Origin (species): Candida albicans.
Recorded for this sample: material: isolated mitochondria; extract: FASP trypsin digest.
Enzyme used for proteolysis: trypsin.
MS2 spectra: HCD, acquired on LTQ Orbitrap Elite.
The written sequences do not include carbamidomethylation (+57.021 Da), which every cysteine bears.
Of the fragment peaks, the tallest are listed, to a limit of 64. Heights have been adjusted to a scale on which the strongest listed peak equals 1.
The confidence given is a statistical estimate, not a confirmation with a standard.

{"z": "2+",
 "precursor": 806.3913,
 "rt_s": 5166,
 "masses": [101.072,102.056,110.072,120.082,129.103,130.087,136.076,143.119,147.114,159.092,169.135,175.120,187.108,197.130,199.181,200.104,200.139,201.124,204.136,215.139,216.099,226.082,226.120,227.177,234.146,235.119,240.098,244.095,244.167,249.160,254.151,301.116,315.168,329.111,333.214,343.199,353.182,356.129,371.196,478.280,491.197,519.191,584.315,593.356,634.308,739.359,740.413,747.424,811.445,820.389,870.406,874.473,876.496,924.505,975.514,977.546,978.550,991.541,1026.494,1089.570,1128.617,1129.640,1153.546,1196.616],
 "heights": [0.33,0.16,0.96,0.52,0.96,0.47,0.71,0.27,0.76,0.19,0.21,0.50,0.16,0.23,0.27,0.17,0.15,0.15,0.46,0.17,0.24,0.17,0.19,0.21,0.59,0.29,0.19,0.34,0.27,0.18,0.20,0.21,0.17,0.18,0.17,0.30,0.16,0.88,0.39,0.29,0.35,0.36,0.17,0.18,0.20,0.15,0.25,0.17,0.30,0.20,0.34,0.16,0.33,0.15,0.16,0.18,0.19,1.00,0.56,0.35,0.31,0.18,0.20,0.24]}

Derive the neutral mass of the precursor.
The expression (m/z − 1.00728) × 2 evaluates to 1610.768 Da.

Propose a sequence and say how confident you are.
ATNEGLGVMENYVSK (very high, 99%)

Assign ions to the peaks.
y1 at 147.114; y2 at 234.146; y3 at 333.214; y6 at 739.359; y7 at 870.406; y9 at 1026.494; y11 at 1196.616; y1-H2O at 129.103; y1-NH3 at 130.087; imm(E) at 102.056; imm(Y) at 136.076

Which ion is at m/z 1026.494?
The signal at m/z 1026.494 is annotated y9: the last 9 residues (GVMENYVSK), charge 1+.

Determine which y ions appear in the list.
y1, y2, y3, y6, y7, y9 and y11.

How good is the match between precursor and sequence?
The calculated m/z is 806.3878, so the error is +4.4 ppm.

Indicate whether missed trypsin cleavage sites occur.
None present.